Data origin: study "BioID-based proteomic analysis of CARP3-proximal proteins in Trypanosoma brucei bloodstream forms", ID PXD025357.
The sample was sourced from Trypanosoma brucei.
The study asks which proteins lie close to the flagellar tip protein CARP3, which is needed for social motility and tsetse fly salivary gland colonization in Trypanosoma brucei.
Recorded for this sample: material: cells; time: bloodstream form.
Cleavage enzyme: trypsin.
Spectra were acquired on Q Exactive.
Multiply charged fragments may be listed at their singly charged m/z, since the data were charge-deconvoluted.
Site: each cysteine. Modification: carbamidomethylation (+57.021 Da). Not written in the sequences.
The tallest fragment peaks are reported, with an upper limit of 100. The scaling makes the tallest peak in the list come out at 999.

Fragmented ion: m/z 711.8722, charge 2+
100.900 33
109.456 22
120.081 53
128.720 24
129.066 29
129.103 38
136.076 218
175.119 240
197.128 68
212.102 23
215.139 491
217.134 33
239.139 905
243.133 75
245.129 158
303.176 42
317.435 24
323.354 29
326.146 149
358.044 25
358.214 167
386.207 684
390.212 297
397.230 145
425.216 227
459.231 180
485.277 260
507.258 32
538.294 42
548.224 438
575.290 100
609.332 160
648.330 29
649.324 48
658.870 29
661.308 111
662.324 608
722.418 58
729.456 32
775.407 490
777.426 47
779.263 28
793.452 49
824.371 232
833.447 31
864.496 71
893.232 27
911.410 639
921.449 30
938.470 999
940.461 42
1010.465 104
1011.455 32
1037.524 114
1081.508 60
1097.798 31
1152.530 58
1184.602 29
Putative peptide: (+27.99)-IPFVYISANSGAR
Match confidence: probable
Monoisotopic mass: 1421.7303 Da
Neutral mass: 1421.730 Da
Ions assigned:
imm(F): 120.081
int(GA): 129.066
imm(Y): 136.076
y1: 175.119
int(PF-CO): 217.134
b2: 239.139
int(PF): 245.129
y3: 303.176
a3: 358.214
b3: 386.207
y4: 390.212
b4: 485.277
int(PFVY): 507.258
y6: 575.290
y7: 662.324
y8: 775.407
y9-NH3: 921.449
y9: 938.470
y11: 1184.602